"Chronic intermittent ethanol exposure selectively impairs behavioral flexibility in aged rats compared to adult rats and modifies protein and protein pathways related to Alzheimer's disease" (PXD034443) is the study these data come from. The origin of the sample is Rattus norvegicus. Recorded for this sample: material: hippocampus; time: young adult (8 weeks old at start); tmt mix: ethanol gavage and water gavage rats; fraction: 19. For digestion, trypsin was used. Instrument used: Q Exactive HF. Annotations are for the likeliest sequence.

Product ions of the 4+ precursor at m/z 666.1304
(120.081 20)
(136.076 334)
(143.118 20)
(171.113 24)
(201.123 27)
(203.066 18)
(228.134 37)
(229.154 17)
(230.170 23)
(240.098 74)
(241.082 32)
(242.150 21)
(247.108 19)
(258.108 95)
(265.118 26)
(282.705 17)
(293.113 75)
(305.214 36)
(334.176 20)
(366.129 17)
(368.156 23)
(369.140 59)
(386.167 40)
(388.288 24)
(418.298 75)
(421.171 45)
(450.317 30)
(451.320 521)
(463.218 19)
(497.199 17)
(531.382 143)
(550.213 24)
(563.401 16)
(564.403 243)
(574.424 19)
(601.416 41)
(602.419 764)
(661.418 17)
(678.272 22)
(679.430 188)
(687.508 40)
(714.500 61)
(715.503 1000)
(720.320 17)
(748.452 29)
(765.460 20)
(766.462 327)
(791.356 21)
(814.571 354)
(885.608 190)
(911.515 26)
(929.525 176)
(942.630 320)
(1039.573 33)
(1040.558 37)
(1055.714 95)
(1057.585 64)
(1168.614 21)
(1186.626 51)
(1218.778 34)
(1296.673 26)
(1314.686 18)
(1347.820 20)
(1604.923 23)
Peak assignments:
451.320 y1
564.403 y2
282.705 y2++
679.430 y3
766.462 y4
929.525 y5
1057.585 y6
1186.626 y7
1314.686 y8
418.298 b1
531.382 b2
602.419 b3
715.503 b4
814.571 b5
885.608 b6
942.630 b7
1055.714 b8
1218.778 b9
1347.820 b10
1604.923 b12
661.418 y3-H2O
748.452 y4-H2O
911.515 y5-H2O
1039.573 y6-H2O
1040.558 y6-NH3
1168.614 y7-H2O
1296.673 y8-H2O
574.424 a3
687.508 a4
143.118 int. VA-CO
171.113 int. VA
203.066 int. SD
228.134 int. VAG
240.098 int. EQ-H2O
242.150 int. AGL
258.108 int. EQ
265.118 int. YE-CO
293.113 int. YE
334.176 int. GLY
366.129 int. YSD
368.156 int. QEQ-H2O
386.167 int. QEQ
421.171 int. YEQ
463.218 int. GLYE
550.213 int. YEQE
136.076 imm(Y)
305.214 whole tag
Candidates: {"(tmtpro)-LLAIVAGLYEQEQYSDLK(tmtpro)": "99%"}
Monoisotopic mass: 2660.4922 Da
Error: +0.1 ppm
Explained intensity: 93%
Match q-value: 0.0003
Protein: Ankyrin repeat and FYVE domain containing 1 (Ankfy1, A0A8I5Y6Q8)
Location: 64-81
Measured neutral mass: 2660.492 Da
Residues the ladder does not order: none